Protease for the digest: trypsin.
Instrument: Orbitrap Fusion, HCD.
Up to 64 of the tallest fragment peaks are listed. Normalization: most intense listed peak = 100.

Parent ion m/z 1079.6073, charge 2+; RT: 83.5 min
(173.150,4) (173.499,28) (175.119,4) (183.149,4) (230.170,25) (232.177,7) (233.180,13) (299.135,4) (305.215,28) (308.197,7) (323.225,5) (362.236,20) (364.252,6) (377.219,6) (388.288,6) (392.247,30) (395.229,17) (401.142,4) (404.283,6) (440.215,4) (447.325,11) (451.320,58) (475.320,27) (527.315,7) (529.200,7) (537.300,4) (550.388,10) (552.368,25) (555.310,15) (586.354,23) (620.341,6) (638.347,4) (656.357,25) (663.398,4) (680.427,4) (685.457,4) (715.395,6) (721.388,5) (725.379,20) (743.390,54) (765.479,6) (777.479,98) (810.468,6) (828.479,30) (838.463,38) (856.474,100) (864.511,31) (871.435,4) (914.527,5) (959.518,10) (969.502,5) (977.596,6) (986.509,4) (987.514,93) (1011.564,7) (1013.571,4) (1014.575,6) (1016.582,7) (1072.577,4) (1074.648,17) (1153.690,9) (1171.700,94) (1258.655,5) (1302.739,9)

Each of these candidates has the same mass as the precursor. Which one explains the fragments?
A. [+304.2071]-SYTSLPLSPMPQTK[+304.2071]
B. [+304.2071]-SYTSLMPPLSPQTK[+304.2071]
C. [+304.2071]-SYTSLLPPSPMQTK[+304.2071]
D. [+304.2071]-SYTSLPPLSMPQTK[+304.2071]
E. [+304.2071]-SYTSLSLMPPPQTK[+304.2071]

Answer: B ([+304.2071]-SYTSLMPPLSPQTK[+304.2071]). Matching b and y ions: 10 for A, 16 for B, 9 for C, 10 for D and 10 for E.

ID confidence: 99%
Annotated peaks: 305.215 cleaved tag; 308.197 internal PPL; 364.252 a1; 392.247 b1; 395.229 internal PPLS; 451.320 y1; 527.315 a2; 537.300 b2-H2O; 552.368 y2; 555.310 b2; 586.354 y8^2; 620.341 internal PPLSPQ; 638.347 b3-H2O; 656.357 b3; 663.398 y3-NH3; 680.427 y3; 715.395 a4; 725.379 b4-H2O; 743.390 b4; 777.479 y4; 828.479 a5; 838.463 b5-H2O; 856.474 b5; 864.511 y5; 959.518 a6; 969.502 b6-H2O; 977.596 y6; 987.514 b6; 1074.648 y7; 1153.690 y8-H2O; 1171.700 y8; 1302.739 y9